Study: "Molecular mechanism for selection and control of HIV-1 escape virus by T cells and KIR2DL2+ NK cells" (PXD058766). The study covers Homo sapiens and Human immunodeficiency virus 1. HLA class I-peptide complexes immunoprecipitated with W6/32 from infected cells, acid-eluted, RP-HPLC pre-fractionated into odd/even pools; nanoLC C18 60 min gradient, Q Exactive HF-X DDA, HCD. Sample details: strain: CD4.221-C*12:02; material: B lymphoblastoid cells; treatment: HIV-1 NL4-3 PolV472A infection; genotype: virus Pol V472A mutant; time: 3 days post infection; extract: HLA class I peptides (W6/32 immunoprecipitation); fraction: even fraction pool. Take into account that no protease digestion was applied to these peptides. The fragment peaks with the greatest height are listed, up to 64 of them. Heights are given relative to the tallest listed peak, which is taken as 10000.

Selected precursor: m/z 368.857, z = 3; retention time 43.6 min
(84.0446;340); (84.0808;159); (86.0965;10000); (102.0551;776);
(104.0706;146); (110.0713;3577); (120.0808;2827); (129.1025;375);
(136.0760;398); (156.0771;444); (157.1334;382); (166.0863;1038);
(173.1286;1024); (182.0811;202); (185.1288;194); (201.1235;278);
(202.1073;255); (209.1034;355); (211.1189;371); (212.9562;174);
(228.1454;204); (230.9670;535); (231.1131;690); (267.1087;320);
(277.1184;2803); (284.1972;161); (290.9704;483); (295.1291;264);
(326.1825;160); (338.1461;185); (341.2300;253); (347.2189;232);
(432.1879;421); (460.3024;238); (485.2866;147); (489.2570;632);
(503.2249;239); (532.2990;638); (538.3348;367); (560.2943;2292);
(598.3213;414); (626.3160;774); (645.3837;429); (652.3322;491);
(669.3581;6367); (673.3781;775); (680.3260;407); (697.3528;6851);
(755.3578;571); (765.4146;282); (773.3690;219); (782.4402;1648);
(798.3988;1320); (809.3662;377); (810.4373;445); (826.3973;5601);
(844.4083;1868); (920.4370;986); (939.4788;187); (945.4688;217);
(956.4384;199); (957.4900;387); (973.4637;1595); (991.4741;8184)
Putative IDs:
#1 LARFNAHEF - firm, 99%
Theoretical neutral mass: 1103.5512 Da | Intensity explained: 52% | Bond coverage: 7 of 8 | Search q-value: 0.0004 | Organism: Homo sapiens | Measured neutral mass: 1103.549 Da
Identified fragments: E-18 immonium at 84.0446, L/I immonium at 86.0965, E immonium at 102.0551, H immonium at 110.0713, F immonium at 120.0808, a2 at 157.1334, y1 at 166.0863, b2 at 185.1288, int. AH at 209.1034, int. AR at 228.1454, int. HE at 267.1087, y2-18 at 277.1184, y2 at 295.1291, int. AHE at 338.1461, b3 at 341.2300, y3 at 432.1879, int. ARFN at 489.2570, y4 at 503.2249, a6 at 645.3837, b6 at 673.3781, a7 at 782.4402, b7 at 810.4373, y7 at 920.4370, b8 at 939.4788, y8-18 at 973.4637, y8 at 991.4741